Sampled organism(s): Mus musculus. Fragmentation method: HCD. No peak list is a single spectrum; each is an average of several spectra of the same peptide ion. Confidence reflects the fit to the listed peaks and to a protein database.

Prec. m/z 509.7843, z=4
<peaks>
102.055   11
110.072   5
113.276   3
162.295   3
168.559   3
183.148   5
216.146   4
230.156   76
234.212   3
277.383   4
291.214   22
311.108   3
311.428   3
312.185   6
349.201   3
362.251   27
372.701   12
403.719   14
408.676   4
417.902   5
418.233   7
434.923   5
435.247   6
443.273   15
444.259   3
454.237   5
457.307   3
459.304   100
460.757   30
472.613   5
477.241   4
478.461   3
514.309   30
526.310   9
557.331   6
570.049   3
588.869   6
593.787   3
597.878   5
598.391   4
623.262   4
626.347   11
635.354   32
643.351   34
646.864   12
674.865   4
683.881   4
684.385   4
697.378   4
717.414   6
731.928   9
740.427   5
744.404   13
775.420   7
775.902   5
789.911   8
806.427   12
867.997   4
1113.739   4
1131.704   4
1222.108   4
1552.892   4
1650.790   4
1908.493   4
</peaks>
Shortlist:
- [iTRAQ4plex]-ALNAETPK[iTRAQ4plex]SS[Phospho]PLPAK[iTRAQ4plex]	0.80
- [iTRAQ4plex]-ALNAETPK[iTRAQ4plex]S[Phospho]SPLPAK[iTRAQ4plex]	0.15
Too few site-determining ions to place the modification firmly.
Taxon: Mus musculus
Explained peaks, taking the likeliest candidate:
mz,ion
102.06,Imm-E
216.15,b1+
230.16,y3++
291.21,y1+
362.25,y2+
443.27,b3+
459.30,y3+
514.31,b4+
557.33,b8++
597.88,y9-H3PO4++
635.35,b10-H3PO4++
643.35,b5+
646.86,y9++
683.88,b11-H3PO4++
684.39,b11-H3PO4++ iso1
740.43,b12-H3PO4++
744.40,b6+